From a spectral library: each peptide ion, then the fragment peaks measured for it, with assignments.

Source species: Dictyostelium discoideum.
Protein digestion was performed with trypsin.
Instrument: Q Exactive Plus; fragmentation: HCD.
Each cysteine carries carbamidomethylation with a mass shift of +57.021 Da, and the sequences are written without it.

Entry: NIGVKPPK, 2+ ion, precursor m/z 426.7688
129.103,33 y1-H2O+
130.086,7 y1-NH3+
133.042,23
136.076,47
141.102,15
147.112,8 y1+
155.117,20
156.076,5
157.108,7
157.133,8
159.076,7
162.021,23
175.118,8
179.049,49
183.112,20
200.140,100 a2+
201.122,6
225.171,8
228.135,26 b2+
235.119,8
244.165,17 y2+
323.207,14 y3-H2O+
335.178,7
341.218,78 y3+
368.193,6
369.747,6 y7++
381.229,5
385.219,44
394.729,31
413.162,5
446.202,6
450.258,5
535.291,20
548.287,7
549.289,68
581.426,5
625.404,77 y6+
656.293,5
658.296,7
696.326,7
How sure: 0.98